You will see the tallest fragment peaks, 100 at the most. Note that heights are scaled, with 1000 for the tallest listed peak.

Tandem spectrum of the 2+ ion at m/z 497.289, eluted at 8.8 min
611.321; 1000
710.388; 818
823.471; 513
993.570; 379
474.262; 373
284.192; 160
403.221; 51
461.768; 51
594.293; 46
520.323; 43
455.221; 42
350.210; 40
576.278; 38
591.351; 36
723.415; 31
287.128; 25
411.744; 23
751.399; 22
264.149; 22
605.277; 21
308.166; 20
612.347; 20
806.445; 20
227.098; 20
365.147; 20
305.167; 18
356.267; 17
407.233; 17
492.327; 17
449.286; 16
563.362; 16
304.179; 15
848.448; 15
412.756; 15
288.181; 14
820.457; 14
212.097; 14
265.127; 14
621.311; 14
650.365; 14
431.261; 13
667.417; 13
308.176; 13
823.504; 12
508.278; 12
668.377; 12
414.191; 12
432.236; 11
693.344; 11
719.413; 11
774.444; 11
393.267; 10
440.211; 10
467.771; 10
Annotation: 403.221 y3, 474.262 y4, 611.321 y5, 710.388 y6, 823.471 y7, 461.768 y8 2+, 284.192 b3, 520.323 b5, 591.351 b6, 594.293 y5-NH3, 806.445 y7-NH3, 492.327 a5, 563.362 a6, 993.570 precursor, 449.286 int(VLVH)
Peptide call: AVLVHAVER (99%)
Modifications: none
Molecular formula: C44H76N14O12
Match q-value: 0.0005
Observed mass: 992.563 Da
Cleavage: one end was not made by the enzyme

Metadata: Enzymatic digestion was performed using trypsin.